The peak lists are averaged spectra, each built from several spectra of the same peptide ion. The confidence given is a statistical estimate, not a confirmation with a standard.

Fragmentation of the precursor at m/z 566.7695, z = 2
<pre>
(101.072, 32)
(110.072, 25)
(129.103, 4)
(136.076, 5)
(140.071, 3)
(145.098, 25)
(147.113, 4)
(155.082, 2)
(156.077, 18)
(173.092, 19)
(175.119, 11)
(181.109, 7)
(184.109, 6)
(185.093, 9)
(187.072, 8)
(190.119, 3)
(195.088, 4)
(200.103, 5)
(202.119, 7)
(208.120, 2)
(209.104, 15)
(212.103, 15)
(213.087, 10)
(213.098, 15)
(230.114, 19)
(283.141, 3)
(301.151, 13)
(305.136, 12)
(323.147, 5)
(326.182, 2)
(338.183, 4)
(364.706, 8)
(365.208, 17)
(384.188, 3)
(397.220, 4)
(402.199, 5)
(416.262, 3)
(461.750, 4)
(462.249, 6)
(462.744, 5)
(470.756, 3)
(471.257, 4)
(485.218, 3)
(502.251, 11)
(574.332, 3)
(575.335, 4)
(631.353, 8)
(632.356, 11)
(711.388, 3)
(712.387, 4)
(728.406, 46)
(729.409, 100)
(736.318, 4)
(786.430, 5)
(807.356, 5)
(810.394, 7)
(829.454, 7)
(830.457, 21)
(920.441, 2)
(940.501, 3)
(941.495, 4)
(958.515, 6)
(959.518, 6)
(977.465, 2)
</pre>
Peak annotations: 156.077 [y1]; 213.098 [y2]; 326.182 [y3]; 397.220 [y4]; 810.394 [y8]; 209.104 [b2]; 323.147 [b3]; 736.318 [b7]; 807.356 [b8]; 920.441 [b9]; 977.465 [b10]; 195.088 [y2-H2O]; 305.136 [b3-H2O]; 181.109 [a2]; 283.141 [internal ANP]; 485.218 [internal PC(cam)GVA]; 110.072 [imm(H)]
Shortlist:
1) HANPC(cam)GVAIGH, probability 0.99
Formula: C47H73N17O14S; Calculated monoisotopic mass: 1131.5244 Da; Share of listed intensity explained: 21%

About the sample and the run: Organism(s): Escherichia coli. Peptide fragmentation: HCD.